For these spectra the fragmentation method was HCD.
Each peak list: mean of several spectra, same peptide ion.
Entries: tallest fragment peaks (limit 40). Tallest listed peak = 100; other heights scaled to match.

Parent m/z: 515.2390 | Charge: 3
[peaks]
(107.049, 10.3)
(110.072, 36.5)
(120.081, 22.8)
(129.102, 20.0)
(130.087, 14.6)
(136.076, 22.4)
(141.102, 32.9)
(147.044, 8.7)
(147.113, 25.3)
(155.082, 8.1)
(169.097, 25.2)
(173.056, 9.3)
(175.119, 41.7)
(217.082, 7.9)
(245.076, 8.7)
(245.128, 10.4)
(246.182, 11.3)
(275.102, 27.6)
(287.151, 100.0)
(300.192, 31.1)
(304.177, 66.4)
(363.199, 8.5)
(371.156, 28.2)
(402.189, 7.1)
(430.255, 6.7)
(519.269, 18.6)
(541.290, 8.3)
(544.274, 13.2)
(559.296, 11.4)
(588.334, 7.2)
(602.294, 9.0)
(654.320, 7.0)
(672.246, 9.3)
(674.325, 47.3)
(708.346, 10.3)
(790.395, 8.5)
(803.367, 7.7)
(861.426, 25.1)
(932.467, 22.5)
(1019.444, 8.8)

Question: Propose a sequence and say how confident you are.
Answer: FRPGTDEGDY(+31.99)QVK (secure, 99%)

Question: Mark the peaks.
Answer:
mz,ion
287.151,b2-NH3
304.177,b2
674.325,b6
371.156,internal PGTD
147.113,y1
120.081,imm F
136.076,imm Y
129.102,y1-H2O
130.087,y1-NH3
559.296,b5
246.182,y2
173.056,internal GD
245.076,internal DE
541.290,b5-H2O
155.082,internal PG
217.082,internal TD
803.367,b7
402.189,b7 2+

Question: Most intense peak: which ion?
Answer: m/z 287.151 is labelled b2-NH3, which refers to the first 2 residues (FR), charge 1+ after loss of ammonia.